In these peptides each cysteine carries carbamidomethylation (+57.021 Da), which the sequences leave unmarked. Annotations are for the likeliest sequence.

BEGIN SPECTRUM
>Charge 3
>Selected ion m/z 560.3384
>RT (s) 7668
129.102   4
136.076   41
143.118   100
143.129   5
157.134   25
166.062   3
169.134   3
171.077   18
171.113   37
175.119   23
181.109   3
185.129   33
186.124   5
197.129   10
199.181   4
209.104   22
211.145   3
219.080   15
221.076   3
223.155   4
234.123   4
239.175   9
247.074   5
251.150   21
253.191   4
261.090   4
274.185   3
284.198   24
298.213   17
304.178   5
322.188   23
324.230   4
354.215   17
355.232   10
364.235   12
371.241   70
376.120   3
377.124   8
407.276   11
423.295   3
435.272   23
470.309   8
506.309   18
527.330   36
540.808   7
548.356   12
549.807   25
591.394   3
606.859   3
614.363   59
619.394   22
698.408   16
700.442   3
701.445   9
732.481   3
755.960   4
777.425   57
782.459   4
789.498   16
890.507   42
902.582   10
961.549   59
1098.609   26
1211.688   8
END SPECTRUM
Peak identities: y1 = 175.12 | y2 = 274.19 | y3 = 371.24 | y3(2+) = 186.12 | y4 = 470.31 | y5 = 527.33 | y6 = 614.36 | y7 = 777.43 | y8 = 890.51 | y9 = 961.55 | y10 = 1098.61 | y10(2+) = 549.81 | y11 = 1211.69 | y13(2+) = 698.41 | b2 = 171.11 | b3 = 284.20 | b4 = 355.23 | b8 = 789.50 | b9 = 902.58 | y3-NH3 = 354.22 | a2 = 143.12 | internal IA-CO = 157.13 | internal VP-CO = 169.13 | internal HA-CO = 181.11 | internal IA = 185.13 | internal VP = 197.13 | internal HA = 209.10 | internal LH-CO = 223.16 | internal LH = 251.15 | internal LIA = 298.21 | internal LHA = 322.19 | internal ILH = 364.24 | internal AILH = 435.27 | Imm-Y = 136.08
Best candidate: GLIAILHALYSGVPVR
How sure: 99%
Could also be: none
Chemical formula: C79H131N21O19
Calculated monoisotopic mass: 1677.9930 Da
Precursor error: +0.2 ppm
Backbone bonds with an ion: 14 of 15
Stretches of unproven order: G1-L2

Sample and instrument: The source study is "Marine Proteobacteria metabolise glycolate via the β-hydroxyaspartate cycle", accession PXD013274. Sample source (organism): Paracoccus denitrificans PD1222. Conditions of this sample: strain: PD1222; material: cells; time: mid-exponential phase; extract: SDS lysate, tryptic peptides (SP3). Digest: trypsin. For these measurements the instrument was Q Exactive.